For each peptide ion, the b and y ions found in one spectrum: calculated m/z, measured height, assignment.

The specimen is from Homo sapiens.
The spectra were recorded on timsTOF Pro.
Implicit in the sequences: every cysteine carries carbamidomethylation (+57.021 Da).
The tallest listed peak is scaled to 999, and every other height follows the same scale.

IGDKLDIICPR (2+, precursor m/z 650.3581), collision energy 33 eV
272.172,319 = y2
286.140,393 = b3
414.235,967 = b4
432.202,521 = y3
527.319,999 = b5
545.286,903 = y4
642.346,701 = b6
658.370,638 = y5
755.430,733 = b7
773.397,425 = y6
868.514,733 = b8
886.482,521 = y7
1014.576,202 = y8
1129.603,298 = y9
1186.625,266 = y10

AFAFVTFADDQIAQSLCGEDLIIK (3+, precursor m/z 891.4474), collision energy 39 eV
260.197,386 = y2
290.150,744 = b3
373.281,481 = y3
437.218,999 = b4
474.247,273 = y8 2+
486.365,264 = y4
530.789,575 = y9 2+
536.287,744 = b5
601.392,368 = y5
637.334,509 = b6
638.334,575 = y11 2+
730.435,452 = y6
787.456,292 = y7
855.440,471 = b8
947.487,443 = y8
1018.504,358 = y18 2+
1060.571,462 = y9
1085.494,452 = b10
1147.603,320 = y10
1213.552,415 = b11
1227.615,330 = y22 2+
1275.661,462 = y11
1326.636,94 = b12
1346.698,217 = y12
1397.674,198 = b13

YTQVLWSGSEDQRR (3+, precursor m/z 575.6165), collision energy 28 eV
265.118,106 = b2
393.177,84 = b3
424.204,239 = y7 2+
459.279,398 = y3
467.720,274 = y8 2+
492.245,486 = b4
560.760,345 = y9 2+
617.302,261 = y10 2+
666.836,999 = y11 2+
730.866,279 = y12 2+
781.390,137 = y13 2+
934.434,195 = y8
935.462,155 = b8

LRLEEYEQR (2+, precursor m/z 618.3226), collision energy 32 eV
303.178,999 = y2
512.319,880 = b4
595.283,169 = y4
641.362,576 = b5
724.326,220 = y5
853.369,576 = y6
933.468,356 = b7
966.453,169 = y7
1061.526,372 = b8